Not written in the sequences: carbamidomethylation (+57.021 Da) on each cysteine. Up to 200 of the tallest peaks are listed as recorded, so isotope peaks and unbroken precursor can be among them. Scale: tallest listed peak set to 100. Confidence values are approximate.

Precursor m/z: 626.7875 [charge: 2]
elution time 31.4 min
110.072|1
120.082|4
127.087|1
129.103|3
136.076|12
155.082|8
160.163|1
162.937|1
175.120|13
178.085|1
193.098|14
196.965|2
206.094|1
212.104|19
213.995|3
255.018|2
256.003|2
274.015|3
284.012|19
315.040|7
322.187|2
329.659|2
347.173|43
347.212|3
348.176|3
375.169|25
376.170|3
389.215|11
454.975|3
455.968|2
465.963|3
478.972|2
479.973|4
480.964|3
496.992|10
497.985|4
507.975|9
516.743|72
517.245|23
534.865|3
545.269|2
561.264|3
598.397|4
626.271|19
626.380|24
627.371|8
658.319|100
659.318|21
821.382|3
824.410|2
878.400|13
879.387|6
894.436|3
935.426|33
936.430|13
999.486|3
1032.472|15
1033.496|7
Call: GYPGGYPGDVDR
Probability: 99%
PTMs: none | Chemical formula: C55H77N15O19 | Intensity explained: 72% | Bond coverage: 8 of 11 | Order taken from the database: G1-Y2, G8-D9, V10-D11
Peak labels:
- y6, 658.319
- y10^2, 516.743
- a4, 347.173
- y9, 935.426
- b4, 375.169
- y10^2 iso1, 517.245
- y6 iso1, 659.318
- internal PGG, 212.104
- y10, 1032.472
- a2, 193.098
- y8, 878.400
- y1, 175.120
- y9 iso1, 936.430
- imm Y, 136.076
- y3, 389.215
- internal PG, 155.082
- y5, 561.264
- a4 iso1, 348.176
- b4 iso1, 376.170
- y7, 821.382
- y6^2, 329.659
- internal PG-28, 127.087

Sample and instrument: Sample origin: Homo sapiens. MS/MS fragmentation: HCD.